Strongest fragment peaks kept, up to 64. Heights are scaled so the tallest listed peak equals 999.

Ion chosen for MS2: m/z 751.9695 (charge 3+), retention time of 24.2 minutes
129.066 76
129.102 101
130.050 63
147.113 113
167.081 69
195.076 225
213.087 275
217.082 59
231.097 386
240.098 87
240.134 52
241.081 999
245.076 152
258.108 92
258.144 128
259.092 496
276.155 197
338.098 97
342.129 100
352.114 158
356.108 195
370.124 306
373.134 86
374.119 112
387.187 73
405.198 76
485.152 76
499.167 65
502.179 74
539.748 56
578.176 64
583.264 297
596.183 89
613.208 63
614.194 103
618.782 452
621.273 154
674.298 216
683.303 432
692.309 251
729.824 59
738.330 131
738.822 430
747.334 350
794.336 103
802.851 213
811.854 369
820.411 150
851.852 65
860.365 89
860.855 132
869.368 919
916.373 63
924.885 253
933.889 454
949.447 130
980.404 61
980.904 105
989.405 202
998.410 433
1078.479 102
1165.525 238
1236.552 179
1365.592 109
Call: EEEEDEQEASEEKASEEEK (confidence 99%)
Mods: none
Theoretical neutral mass: 2252.8928 Da
Share of listed intensity explained: 85%
Organism: Homo sapiens
Observed mass: 2252.887 Da
Order not fixed by the main ion series: S15-E16
Peak labels: {"y1+": 147.11, "y2+": 276.16, "y3+": 405.20, "y5+": 621.27, "y6+": 692.31, "y7+": 820.41, "y8+": 949.45, "y9+": 1078.48, "y9++": 539.75, "y10+": 1165.53, "y10++": 583.26, "y11+": 1236.55, "y11++": 618.78, "y12+": 1365.59, "y12++": 683.30, "y13++": 747.33, "y14++": 811.85, "y15++": 869.37, "y16++": 933.89, "y17++": 998.41, "b2+": 259.09, "y1-H2O+": 129.10, "y2-H2O+": 258.14, "y3-H2O+": 387.19, "y6-H2O+": 674.30, "y13-H2O++": 738.33, "y13-NH3++": 738.82, "y14-H2O++": 802.85, "y15-H2O++": 860.37, "y15-NH3++": 860.86, "y16-H2O++": 924.89, "y17-H2O++": 989.41, "b2-H2O+": 241.08, "b3-H2O+": 370.12, "b4-H2O+": 499.17, "b5-H2O+": 614.19, "a2+": 231.10, "internal SE": 217.08, "internal EQ-H2O": 240.10, "internal ED": 245.08, "internal EQ": 258.11, "internal EED-H2O": 356.11, "internal DEQ": 373.13, "internal EED": 374.12, "internal EDEQ": 502.18}

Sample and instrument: Sample source (organism): Homo sapiens. Proteolysis was carried out with trypsin. Fragmentation used: HCD.